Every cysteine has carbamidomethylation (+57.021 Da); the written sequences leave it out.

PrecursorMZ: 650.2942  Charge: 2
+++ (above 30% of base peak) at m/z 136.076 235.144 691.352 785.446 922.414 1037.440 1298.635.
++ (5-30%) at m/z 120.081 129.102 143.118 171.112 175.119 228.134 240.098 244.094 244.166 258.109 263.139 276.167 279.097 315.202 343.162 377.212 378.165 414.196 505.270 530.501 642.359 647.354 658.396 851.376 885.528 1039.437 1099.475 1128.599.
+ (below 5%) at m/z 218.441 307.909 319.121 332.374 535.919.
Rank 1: VYDACWQTTR, 99%
Backbone bonds with an ion: 8 of 9 | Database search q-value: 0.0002 | Protein: GH20441p (Dmel\CG4691, Q9V3K5) | Protein positions: 68-77
Assignments:
175.119: y1
276.167: y2
377.212: y3
505.270: y4
691.352: y5
851.376: y6
922.414: y7
1037.440: y8
263.139: b2
378.165: b3
235.144: a2
279.097: int. YD
136.076: immonium Y

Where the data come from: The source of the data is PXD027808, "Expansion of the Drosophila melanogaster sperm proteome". In terms of species, the sample is from Drosophila melanogaster. The peptides come from proteins digested with trypsin. The instrument used was Q Exactive.